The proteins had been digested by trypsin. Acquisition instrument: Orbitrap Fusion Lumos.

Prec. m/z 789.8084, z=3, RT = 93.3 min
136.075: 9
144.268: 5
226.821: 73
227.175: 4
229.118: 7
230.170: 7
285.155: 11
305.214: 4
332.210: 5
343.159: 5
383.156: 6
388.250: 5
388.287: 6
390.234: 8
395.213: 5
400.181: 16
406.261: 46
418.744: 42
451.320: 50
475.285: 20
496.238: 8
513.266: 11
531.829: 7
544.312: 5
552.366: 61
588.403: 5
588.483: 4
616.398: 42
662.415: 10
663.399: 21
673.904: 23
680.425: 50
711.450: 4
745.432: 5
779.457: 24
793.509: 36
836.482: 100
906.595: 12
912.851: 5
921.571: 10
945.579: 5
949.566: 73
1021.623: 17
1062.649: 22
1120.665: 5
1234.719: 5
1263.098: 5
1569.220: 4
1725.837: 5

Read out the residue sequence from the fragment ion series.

At charge 3+, a precursor m/z of 789.8084 gives a neutral mass of 2366.403 Da.

y series, C-terminal residue first, counted from water plus a proton (19.018):
y1 451.320: +432.302 = K(+304.21)
y2 552.366: +101.046 = T
y3 680.425: +128.059 = Q
y4 793.509: +113.084 = L/I
y5 906.595: +113.086 = L/I
y6 1021.623: +115.028 = D
From the last y ion up to MH+: 1345.79 = a gap, left open

Reading the b ions from the N-terminus, with a proton (1.007) as the start:
b1 406.261: +405.254 = T with the terminal +304.21
b3 616.398: +210.137 = a mass that would fit L/I + P
b4 779.457: +163.059 = Y
b5 836.482: +57.025 = G
b6 949.566: +113.084 = L/I
b7 1062.649: +113.083 = L/I

From b 1062.649, y 1021.623 and the neutral mass: 284.15 = a mass that would fit F + H, or Q + R

These steps get as far as [TMTpro]-T[gap 210.137]YGLL[gap 284.15]DLLQTK[TMTpro], leaving the gaps open. I and L are not distinguished.

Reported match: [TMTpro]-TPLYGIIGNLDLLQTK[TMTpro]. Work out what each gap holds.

210.137 = PL (calculated 210.137)
284.15 = GNL (calculated 284.148)
The whole peptide comes to 2366.407 Da, against 2366.403 measured.

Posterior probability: 0.99
Assigned peaks: 451.320: y1, 552.366: y2, 680.425: y3, 793.509: y4, 906.595: y5, 1021.623: y6, 406.261: b1, 616.398: b3, 779.457: b4, 836.482: b5, 949.566: b6, 1062.649: b7, 662.415: y3-H2O, 663.399: y3-NH3, 388.250: y4-H2O^2+, 588.403: a3, 921.571: a6, 227.175: internal II, 229.118: internal LD, 285.155: internal IGN, 343.159: internal NLD, 400.181: internal GNLD, 544.312: internal PLYGI, 136.075: imm. Y, 305.214: intact tag